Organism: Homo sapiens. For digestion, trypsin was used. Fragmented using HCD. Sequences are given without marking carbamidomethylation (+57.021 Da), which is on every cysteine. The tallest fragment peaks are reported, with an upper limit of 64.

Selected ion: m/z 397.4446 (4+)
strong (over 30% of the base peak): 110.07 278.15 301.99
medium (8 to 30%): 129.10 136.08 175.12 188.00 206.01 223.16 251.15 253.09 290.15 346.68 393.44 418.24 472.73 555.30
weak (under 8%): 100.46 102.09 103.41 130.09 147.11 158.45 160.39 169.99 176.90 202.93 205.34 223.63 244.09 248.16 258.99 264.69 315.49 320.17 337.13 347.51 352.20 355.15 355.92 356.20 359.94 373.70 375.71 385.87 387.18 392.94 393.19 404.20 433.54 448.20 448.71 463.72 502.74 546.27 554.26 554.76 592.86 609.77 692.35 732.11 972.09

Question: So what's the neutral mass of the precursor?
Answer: Taking the proton mass 1.00728 off the m/z and then multiplying by 4 gives 1585.749 Da.

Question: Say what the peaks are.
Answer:
175.12	y(1) +R
290.15	y(2) +D
418.24	y(3) +K
555.30	y(4) +H
278.15	y(4)^2+
692.35	y(5) +H
346.68	y(5)^2+
404.20	y(6)^2+ +D
472.73	y(7)^2+ +H
315.49	y(7)^3+
554.26	y(8)^2+ +Y
251.15	b(2) +HL
352.20	b(3) +T
448.20	b(7)^2+
463.72	y(7)-H2O^2+
609.77	y(9)-NH3^2+
223.16	a(2)
392.94	precursor-H2O^4+
393.19	precursor-NH3^4+
253.09	HD internal
110.07	H immonium
136.08	Y immonium
554.76	y(8)^2+ M+1

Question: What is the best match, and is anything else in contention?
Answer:
- HLTQYHDHHKDR | almost certain

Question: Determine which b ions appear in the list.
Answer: b2, b3 and b7.

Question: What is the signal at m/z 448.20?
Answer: The signal at m/z 448.20 is annotated b(7)^2+: the first 7 residues (HLTQYHD), charge 2+.

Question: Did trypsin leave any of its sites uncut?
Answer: 1 skipped, after K10.

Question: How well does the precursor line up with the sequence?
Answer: The error is -0.3 ppm, given a calculated m/z of 397.4447.